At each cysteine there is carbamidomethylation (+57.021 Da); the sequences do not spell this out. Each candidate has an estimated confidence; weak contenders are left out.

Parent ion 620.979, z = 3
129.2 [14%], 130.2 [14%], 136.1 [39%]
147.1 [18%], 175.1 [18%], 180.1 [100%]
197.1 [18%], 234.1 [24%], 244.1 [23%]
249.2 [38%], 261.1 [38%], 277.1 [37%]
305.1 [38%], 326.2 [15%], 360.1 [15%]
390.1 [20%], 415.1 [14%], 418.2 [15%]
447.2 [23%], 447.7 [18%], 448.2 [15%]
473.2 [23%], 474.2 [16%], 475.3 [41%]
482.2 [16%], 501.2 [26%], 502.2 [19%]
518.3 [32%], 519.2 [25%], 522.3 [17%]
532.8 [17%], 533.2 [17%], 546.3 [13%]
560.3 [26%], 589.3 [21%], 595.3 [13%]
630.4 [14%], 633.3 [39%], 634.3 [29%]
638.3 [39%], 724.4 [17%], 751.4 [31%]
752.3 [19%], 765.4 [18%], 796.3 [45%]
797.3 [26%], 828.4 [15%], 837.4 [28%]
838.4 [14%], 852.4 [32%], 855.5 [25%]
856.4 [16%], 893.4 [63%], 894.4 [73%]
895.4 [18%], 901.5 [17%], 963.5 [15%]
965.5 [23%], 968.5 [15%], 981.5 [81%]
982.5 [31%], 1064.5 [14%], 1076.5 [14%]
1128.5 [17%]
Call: LYSHPGSLIPYDQGGTR [99%]
Calculated monoisotopic mass: 1859.9166 Da
Share of listed intensity explained: 34%
Backbone bonds with an ion: 10 of 16
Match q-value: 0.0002
Species: Trichodesmium erythraeum
Neutral mass: 1859.915 Da
Residues whose order the peaks leave open: L1-Y2, S3-H4, P5-S7, G14-T16
Interpreted peaks: 136.1 = immonium Y, 175.1 = y1, 249.2 = a2, 277.1 = b2, 390.1 = y4, 447.2 = y8++, 501.2 = b4, 518.3 = y5, 533.2 = b10++, 560.3 = y10++, 633.3 = y6, 724.4 = b7-H2O, 796.3 = y7, 797.3 = y7 iso1, 837.4 = b8-H2O, 838.4 = b8-H2O iso1, 855.5 = b8, 856.4 = b8 iso1, 893.4 = y8, 968.5 = b9

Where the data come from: Sampled organism(s): Trichodesmium erythraeum IMS101. Proteins extracted, embedded in polyacrylamide tube gel, reduced, alkylated, trypsin digested, peptides extracted; label-free LC-MS/MS on Orbitrap Fusion. Digestion was done with trypsin. Mass spectrometer: Orbitrap Fusion. Fragment masses are of low resolution, good to about 0.5 m/z.